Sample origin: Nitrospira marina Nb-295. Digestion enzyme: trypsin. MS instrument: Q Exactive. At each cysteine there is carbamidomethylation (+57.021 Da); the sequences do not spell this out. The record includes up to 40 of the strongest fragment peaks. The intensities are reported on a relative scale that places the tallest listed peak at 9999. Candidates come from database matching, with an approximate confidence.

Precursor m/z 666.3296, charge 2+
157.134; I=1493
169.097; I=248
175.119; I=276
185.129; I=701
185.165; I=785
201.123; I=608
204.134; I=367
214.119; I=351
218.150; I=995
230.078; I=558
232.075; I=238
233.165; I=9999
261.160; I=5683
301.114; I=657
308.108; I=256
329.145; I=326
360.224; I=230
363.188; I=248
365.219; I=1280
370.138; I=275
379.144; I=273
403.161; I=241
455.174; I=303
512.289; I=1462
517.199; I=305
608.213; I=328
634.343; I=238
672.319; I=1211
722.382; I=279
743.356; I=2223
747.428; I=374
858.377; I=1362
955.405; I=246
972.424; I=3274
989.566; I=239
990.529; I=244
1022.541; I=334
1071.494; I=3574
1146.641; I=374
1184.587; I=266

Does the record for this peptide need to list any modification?
Negative.

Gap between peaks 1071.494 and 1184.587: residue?
Observed 113.093, residue mass 113.084, matched to leucine or isoleucine (L/I).

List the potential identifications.
FLVNDACFFAK - 0.99

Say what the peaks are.
y2-NH3 201.123 | VN internal 214.119 | y2 218.150 | ND internal 230.078 | AC internal 232.075 | a2 233.165 | b2 261.160 | NDA internal 301.114 | CF internal 308.108 | VND internal 329.145 | b3 360.224 | y3 365.219 | ACF internal 379.144 | CFF internal 455.174 | y4 512.289 | y5 672.319 | y6 743.356 | y7 858.377 | y8-NH3 955.405 | y8 972.424 | y9 1071.494 | y10 1184.587

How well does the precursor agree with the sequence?
m/z (calc) = 666.3263; error = +5.0 ppm.

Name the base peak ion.
m/z 233.165 is due to a2, that is, the first 2 residues (FL), charge 1+, minus CO.